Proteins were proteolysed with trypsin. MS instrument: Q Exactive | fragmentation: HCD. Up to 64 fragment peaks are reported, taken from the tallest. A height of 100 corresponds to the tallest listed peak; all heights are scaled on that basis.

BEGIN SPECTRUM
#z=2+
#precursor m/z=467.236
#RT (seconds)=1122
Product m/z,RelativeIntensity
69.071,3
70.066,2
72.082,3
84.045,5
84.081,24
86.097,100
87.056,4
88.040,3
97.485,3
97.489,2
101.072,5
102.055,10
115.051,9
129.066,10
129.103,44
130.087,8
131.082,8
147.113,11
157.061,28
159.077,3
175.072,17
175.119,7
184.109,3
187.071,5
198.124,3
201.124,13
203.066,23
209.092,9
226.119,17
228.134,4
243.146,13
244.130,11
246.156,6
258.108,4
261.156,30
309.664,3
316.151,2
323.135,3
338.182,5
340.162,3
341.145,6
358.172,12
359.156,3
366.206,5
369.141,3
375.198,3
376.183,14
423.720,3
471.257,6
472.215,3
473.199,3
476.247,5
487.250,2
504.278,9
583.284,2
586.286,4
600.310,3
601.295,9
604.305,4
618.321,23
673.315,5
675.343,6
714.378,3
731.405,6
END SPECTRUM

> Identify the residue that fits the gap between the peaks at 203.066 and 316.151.
Here the gap is 113.085, a match for leucine or isoleucine (L/I) with its residue mass of 113.084.

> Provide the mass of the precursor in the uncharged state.
932.457 Da, found by subtracting 1.00728 from the m/z and multiplying the difference by 2.

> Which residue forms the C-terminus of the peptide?
Lysine, K.

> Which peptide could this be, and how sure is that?
* SDLNKDNK	almost certain

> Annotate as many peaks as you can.
imm. K-NH3 84.081, imm. L/I 86.097, imm. N 87.056, imm. D 88.040, y1-H2O 129.103, y1-NH3 130.087, y1 147.113, a2 175.072, b2 203.066, int(LN) 228.134, y2-H2O 243.146, y2-NH3 244.130, y2 261.156, y5^2 309.664, b3 316.151, y3-H2O 358.172, y3-NH3 359.156, y6^2 366.206, y3 376.183, y7^2 423.720, int(DLNK) 471.257, int(NKDN) 472.215, y4-NH3 487.250, y4 504.278, y5-H2O 600.310, y5-NH3 601.295, y5 618.321, b6 673.315, y6-NH3 714.378, y6 731.405